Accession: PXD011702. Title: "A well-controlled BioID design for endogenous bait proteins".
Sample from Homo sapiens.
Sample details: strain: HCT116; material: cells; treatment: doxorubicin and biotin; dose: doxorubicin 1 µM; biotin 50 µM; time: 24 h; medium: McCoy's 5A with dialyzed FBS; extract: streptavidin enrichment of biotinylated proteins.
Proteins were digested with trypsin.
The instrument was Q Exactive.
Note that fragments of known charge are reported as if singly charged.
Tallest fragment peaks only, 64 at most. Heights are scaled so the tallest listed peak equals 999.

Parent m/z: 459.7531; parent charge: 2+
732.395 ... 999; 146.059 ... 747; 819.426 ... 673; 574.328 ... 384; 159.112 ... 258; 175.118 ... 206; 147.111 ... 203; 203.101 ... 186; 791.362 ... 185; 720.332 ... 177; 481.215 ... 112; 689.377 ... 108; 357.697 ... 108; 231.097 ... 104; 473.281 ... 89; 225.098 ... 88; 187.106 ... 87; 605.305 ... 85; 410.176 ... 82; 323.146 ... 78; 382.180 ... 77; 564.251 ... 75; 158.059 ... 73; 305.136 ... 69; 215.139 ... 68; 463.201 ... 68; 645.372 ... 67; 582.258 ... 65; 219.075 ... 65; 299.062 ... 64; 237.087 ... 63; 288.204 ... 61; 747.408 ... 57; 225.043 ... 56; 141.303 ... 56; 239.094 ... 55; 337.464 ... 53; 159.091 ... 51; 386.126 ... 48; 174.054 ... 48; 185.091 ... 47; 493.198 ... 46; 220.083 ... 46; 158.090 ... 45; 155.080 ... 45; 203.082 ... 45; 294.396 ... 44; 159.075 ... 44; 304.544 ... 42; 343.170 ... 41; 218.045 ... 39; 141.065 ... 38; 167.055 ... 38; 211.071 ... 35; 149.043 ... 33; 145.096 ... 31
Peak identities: 175.118 y1 +R; 288.204 y2 +L; 473.281 y4 +NA; 574.328 y5 +T; 645.372 y6 +A; 732.395 y7 +S; 819.426 y8 +S; 187.106 b2 +VS; 158.090 y1-NH3; 357.697 y7-H2O^2+; 159.112 a2; 141.065 int. SA-H2O; 159.075 int. SA
Best candidate: VSSATNALR, 99%
Modifications: none
Chemical formula: C37H67N13O14
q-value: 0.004
Protein match: U1 small nuclear ribonucleoprotein A (SNRPA, P09012)
Location: 62-70
Species: Homo sapiens
Neutral mass: 917.492 Da
Specificity: one end was not made by the enzyme